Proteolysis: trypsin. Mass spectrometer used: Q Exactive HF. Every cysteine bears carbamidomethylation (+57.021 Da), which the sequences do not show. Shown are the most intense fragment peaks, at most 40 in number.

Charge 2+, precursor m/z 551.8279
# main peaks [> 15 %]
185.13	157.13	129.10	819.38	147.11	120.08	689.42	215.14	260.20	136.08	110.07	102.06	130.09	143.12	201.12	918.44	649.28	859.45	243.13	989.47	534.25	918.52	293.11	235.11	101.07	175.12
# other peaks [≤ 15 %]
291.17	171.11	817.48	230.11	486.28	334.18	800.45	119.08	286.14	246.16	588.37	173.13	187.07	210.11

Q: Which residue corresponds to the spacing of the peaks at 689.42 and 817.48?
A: Delta = 128.06; match: glutamine (Q) (residue mass 128.06).

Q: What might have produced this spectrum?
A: LATQTTNLLK
Assignment confidence: secure, 99%

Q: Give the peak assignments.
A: y1 147.11, y2 260.20, y5 588.37, y6 689.42, y7 817.48, y8 918.52, b2 185.13, y1-18 129.10, y1-17 130.09, y7-17 800.45, y9-18(2+) 486.28, a2 157.13, Imm-Q 101.07

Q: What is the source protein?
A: Syntaxin-7-like (LOC116295920, A0A6P8HWI9, Actinia tenebrosa), residues 86 to 95.